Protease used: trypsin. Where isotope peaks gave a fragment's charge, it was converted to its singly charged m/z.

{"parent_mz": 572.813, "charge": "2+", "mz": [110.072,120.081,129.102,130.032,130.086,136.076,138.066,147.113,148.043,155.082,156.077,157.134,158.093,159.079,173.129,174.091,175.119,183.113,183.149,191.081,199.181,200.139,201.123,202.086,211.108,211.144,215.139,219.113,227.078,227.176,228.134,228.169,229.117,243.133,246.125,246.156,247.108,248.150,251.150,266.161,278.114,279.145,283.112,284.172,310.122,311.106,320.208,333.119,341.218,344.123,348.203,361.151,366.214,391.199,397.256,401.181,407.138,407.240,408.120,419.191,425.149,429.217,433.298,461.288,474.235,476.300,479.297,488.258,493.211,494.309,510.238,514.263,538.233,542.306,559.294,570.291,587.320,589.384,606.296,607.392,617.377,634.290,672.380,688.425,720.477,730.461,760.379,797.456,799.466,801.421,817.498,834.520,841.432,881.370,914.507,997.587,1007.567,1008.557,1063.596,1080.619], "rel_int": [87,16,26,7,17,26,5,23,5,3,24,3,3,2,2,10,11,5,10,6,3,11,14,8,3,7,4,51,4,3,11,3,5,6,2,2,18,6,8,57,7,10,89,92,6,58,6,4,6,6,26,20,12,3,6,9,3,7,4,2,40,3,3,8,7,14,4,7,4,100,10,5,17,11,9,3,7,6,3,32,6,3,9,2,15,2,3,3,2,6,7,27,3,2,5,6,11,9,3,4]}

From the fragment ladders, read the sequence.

The precursor appears at m/z 572.813 with charge 2+; its neutral mass is 1143.611 Da.

The y series is read from the C-terminus and starts from water plus a proton (19.018):
y1 147.113: +128.095 = K
y2 284.172: +137.059 = H
y3 397.256: +113.084 = L/I
y4 494.309: +97.053 = P
y5 607.392: +113.083 = L/I
y6 720.477: +113.085 = L/I
y7 834.520: +114.043 = N
y8 997.587: +163.067 = Y
Delta (MH+ - last y): 147.03 = M(+15.99)

From a start of one proton (1.007), the b ions read from the N-terminal end:
b2 311.106: +310.099 = a gap that could be M(+15.99) + Y
b3 425.149: +114.043 = N
b4 538.233: +113.084 = L/I

The assignment is M[+15.9949]YNILPIHK, and calculation gives its mass as 1143.611 Da. Telling L from I takes more than these masses.

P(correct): 99%
Annotated peaks: 110.07 = imm. H, 129.10 = y1-H2O, 130.09 = y1-NH3, 136.08 = imm. Y, 147.11 = y1, 183.15 = internal-LP-CO, 199.18 = internal-IL-CO, 200.14 = internal-NI-CO, 211.14 = internal-LP, 227.18 = internal-IL, 228.13 = internal-NI, 247.11 = b2-CH4SO, 251.15 = internal-IH, 266.16 = y2-H2O, 278.11 = internal-YN, 283.11 = a2, 284.17 = y2, 311.11 = b2, 341.22 = internal-NIL, 348.20 = internal-PIH, 361.15 = b3-CH4SO, 391.20 = internal-YNI, 397.26 = y3, 407.14 = b3-H2O, 408.12 = b3-NH3, 425.15 = b3, 461.29 = internal-LPIH, 474.24 = b4-CH4SO, 476.30 = y4-H2O, 494.31 = y4, 510.24 = a4, 538.23 = b4, 587.32 = b5-CH4SO, 607.39 = y5, 634.29 = b5-NH3, 720.48 = y6, 797.46 = b7-CH4SO, 817.50 = y7-NH3, 834.52 = y7, 997.59 = y8